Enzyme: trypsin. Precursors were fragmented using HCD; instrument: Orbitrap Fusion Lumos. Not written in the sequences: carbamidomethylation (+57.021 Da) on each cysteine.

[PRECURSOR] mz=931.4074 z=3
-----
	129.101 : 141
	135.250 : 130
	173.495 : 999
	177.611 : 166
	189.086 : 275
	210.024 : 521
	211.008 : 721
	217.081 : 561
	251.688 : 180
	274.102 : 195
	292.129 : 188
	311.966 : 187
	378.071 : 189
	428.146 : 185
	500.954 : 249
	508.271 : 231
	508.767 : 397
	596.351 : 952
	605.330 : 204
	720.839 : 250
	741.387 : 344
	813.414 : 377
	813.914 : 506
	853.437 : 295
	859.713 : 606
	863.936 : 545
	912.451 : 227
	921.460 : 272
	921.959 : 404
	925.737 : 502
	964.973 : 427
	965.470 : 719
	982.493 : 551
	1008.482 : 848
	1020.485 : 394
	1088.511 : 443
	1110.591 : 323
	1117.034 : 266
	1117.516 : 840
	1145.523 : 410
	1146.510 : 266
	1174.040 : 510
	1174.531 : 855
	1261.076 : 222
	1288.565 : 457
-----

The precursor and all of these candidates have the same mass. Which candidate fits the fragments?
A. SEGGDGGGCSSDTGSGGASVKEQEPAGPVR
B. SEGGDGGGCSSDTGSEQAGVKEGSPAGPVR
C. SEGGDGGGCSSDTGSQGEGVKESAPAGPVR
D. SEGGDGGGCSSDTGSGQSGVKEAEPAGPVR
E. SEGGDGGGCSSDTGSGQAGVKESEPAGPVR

Candidate A: SEGGDGGGCSSDTGSGGASVKEQEPAGPVR. Per candidate, the matched b and y ions number 16 for A, 13 for B, 13 for C, 14 for D and 13 for E.

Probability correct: 0.99
Labelled peaks: [(596.351, "y_6"), (982.493, "y_9 +EQE"), (1110.591, "y_10 +K"), (605.330, "y_11^2+ +V"), (741.387, "y_15^2+"), (813.414, "y_17^2+ +GS"), (863.936, "y_18^2+ +T"), (921.460, "y_19^2+ +D"), (964.973, "y_20^2+ +S"), (1008.482, "y_21^2+ +S"), (1088.511, "y_22^2+ +C"), (1145.523, "y_24^2+ +GG"), (1174.040, "y_25^2+ +G"), (1288.565, "y_28^2+ +GGD"), (217.081, "b_2 +SE"), (274.102, "b_3 +G"), (177.611, "y_3-NH3^2+"), (965.470, "y_9-NH3"), (912.451, "y_19-H2O^2+"), (428.146, "b_5-H2O"), (189.086, "a_2"), (925.737, "p-NH3^3+"), (813.914, "y_17^2+ 13C"), (921.959, "y_19^2+ 13C"), (1174.531, "y_25^2+ 13C")]